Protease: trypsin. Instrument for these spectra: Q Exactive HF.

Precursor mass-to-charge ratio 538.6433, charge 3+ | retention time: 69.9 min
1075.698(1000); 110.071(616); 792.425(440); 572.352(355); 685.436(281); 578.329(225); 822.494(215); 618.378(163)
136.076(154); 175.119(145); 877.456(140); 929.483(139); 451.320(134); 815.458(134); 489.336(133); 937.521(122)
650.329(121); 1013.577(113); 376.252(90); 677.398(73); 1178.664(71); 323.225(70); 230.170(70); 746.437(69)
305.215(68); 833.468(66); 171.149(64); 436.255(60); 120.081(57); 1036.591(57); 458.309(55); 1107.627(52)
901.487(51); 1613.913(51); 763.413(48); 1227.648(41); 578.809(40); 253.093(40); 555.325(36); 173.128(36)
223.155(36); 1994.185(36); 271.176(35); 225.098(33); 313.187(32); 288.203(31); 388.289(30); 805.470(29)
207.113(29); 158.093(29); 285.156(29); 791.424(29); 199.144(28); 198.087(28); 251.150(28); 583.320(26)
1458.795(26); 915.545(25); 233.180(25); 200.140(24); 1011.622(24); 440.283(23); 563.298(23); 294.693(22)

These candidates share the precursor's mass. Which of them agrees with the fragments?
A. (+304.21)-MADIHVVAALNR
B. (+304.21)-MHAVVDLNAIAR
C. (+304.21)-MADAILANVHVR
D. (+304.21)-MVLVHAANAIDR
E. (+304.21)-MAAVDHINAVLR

E: (+304.21)-MAAVDHINAVLR. Per candidate, the matched b and y ions number 4 for A, 3 for B, 4 for C, 3 for D and 17 for E.

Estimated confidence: 99%
Fragment annotation:
- 175.119: y1
- 288.203: y2
- 458.309: y4
- 572.352: y5
- 685.436: y6
- 822.494: y7
- 937.521: y8
- 1036.591: y9
- 1107.627: y10
- 1178.664: y11
- 436.255: b1
- 578.329: b3
- 677.398: b4
- 792.425: b5
- 929.483: b6
- 578.809: b8(2+)
- 1227.648: b9
- 158.093: y1-NH3
- 271.176: y2-NH3
- 555.325: y5-NH3
- 805.470: y7-NH3
- 901.487: a6
- 1613.913: prec
- 223.155: int HI-CO
- 225.098: int DH-CO
- 251.150: int HI
- 253.093: int DH
- 285.156: int NAV
- 110.071: imm. H
- 305.215: whole tag